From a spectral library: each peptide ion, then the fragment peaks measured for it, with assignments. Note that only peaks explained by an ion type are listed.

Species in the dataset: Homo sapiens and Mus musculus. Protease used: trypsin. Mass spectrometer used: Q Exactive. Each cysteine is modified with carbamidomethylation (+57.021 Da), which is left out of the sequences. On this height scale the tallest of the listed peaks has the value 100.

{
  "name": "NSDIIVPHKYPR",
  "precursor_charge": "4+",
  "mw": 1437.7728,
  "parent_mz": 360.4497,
  "peakList": [[110.0713,75,"Imm-H"],[112.0870,10,"Imm-R-NH3"],[136.0754,34,"Imm-Y"],[175.1185,48,"y_1+"],[185.0558,8,"b_2-NH3+"],[197.1280,9,"int(VP)"],[202.0816,29,"b_2+"],[207.1234,8,"int(PH-CO)"],[235.1185,39,"int(PH)"],[272.1703,13,"y_2+"],[299.0975,11,"b_3-H2O+"],[317.1079,28,"b_3+"],[350.6967,75,"y_5++"],[399.2235,100,"y_6++"],[430.1935,18,"b_4+"],[435.2345,25,"y_3+"],[448.7601,14,"y_7++"],[563.3290,63,"y_4+"],[700.3867,17,"y_5+"],[797.4425,16,"y_6+"]]
}
Confidence in the match: 0.99